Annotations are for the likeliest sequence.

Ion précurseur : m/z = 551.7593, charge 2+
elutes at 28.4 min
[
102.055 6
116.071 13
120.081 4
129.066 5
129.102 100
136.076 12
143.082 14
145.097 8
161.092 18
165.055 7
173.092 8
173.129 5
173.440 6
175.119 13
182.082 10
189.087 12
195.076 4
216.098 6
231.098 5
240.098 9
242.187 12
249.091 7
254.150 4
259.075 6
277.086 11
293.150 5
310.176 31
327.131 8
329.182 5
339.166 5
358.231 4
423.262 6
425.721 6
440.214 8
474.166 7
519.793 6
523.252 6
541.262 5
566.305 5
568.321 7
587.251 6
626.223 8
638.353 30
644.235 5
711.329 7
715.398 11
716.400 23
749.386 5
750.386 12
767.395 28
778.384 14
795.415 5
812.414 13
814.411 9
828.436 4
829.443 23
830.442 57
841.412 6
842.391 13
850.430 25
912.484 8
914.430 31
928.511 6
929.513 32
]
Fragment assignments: {"182.082": "y1 +Y", "310.176": "y2 +K", "423.262": "y3 +L", "638.353": "y6 +GGT", "767.395": "y7 +E", "914.430": "y8 +M[Oxidation]", "189.087": "b2 +ST", "293.150": "y2-NH3", "749.386": "y7-H2O", "850.430": "y8-CH4SO", "161.092": "a2", "216.098": "internal GGT", "329.182": "internal GGTL", "102.055": "E immonium", "136.076": "Y immonium"}
Candidate sequences:
#1 STM[Oxidation]EGGTLKY, probability 0.99
Modifications: oxidation on M3
Matched intensity: 29%
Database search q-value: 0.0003
Protein: 1-phosphatidylinositol 4,5-bisphosphate phosphodiesterase gamma-2 (PLCG2, P16885)
Position in protein: 590-599
Observed mass: 1101.504 Da

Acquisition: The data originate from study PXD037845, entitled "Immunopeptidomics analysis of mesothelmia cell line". Sample source (organism): Homo sapiens. No protease step here; the peptides were measured undigested. Analysis was carried out on Orbitrap Fusion.